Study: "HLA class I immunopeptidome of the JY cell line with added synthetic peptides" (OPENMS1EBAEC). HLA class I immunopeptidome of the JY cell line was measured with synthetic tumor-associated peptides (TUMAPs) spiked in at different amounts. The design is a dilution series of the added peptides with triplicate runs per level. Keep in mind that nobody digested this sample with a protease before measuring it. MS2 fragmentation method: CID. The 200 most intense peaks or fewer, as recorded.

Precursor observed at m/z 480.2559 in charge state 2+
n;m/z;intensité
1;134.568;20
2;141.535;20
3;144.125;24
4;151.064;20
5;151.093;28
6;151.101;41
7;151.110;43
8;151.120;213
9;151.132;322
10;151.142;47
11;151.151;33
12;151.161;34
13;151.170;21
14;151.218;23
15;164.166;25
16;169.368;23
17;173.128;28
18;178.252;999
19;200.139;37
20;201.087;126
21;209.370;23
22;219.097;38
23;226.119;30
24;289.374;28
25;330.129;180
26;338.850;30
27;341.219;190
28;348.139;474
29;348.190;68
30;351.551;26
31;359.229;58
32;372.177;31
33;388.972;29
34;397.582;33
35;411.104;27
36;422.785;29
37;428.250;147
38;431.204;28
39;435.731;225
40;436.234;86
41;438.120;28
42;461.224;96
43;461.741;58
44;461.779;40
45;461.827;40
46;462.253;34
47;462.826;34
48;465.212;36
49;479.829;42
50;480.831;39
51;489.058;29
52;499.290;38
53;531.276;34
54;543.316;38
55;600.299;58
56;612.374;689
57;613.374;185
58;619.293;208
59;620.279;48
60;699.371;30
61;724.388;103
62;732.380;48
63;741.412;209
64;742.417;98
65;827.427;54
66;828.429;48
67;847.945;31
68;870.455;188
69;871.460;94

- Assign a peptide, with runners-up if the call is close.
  {"NLISALEEA": "99%"}

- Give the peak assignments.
  200.139 = a2 | 201.087 = y2-H2O | 219.097 = y2 | 330.129 = y3-H2O | 341.219 = b3 | 348.139 = y3 | 372.177 = internal LEE | 428.250 = b4 | 461.224 = y4 | 499.290 = b5 | 612.374 = b6 | 613.374 = b6+i | 619.293 = y6 | 724.388 = b7-NH3 | 732.380 = y7 | 741.412 = b7 | 742.417 = b7+i | 870.455 = b8 | 871.460 = b8+i
Looks chimeric with: SLNIGDVQL (2+, m/z 479.76): 359.229 = y3 | 531.276 = y5 | 600.299 = b6 | 699.371 = b7 | 827.427 = b8